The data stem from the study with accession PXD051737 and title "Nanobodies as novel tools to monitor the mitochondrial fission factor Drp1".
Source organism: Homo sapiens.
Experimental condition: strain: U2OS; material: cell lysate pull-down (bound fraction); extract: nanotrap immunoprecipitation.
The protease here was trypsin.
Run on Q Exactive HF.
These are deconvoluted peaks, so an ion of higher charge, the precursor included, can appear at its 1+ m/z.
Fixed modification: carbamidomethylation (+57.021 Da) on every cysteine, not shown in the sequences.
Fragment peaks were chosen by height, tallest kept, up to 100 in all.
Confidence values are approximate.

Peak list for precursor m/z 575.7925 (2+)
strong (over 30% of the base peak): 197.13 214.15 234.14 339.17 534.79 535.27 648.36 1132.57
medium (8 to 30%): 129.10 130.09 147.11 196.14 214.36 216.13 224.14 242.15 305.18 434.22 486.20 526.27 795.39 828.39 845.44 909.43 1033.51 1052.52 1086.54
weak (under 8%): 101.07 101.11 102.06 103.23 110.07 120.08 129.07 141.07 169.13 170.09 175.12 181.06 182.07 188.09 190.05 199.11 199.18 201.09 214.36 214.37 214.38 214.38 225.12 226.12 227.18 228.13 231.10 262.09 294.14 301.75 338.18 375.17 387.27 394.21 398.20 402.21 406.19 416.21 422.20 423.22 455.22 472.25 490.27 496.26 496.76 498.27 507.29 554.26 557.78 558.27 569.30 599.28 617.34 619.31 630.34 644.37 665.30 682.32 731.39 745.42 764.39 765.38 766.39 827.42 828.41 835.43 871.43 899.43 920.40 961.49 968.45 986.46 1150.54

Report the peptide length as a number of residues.
10 residues.

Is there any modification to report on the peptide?
Yes, it has oxidation on M4.

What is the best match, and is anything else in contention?
QLNM[+15.9949]LTEASK
Estimated probability: 99%
Close rivals: nothing close

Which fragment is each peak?
y5 535.27, y6 648.36, a2 214.15, b3-NH3 339.17, y2 234.14, y8 909.43, b4-NH3 486.20, y3 305.18, y8-CH4SO 845.44, y1-H2O 129.10, y1 147.11, y4 434.22, b2-H2O 224.14, b7-H2O 828.39, y1-NH3 130.09, y7 795.39, b2 242.15, y2-H2O 216.13, NM[+15.9949] internal 262.09, b8-H2O 899.43, a1 101.07, y4-H2O 416.21, y7-CH4SO 731.39, b2-NH3 225.12, y8++ 455.22, b9-H2O 986.46, y7++ 398.20, y6-H2O 630.34, LN internal 228.13, y8-CH4SO++ 423.22, b3-H2O 338.18, TE internal 231.10, b5-NH3 599.28, E immonium 102.06, LNM[+15.9949] internal 375.17, K immonium 101.11, EA internal 201.09

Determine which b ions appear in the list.
b2.

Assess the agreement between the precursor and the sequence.
Computed m/z 575.7923, giving +0.4 ppm error.

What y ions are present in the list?
y1, y2, y3, y4, y5, y6, y7 and y8.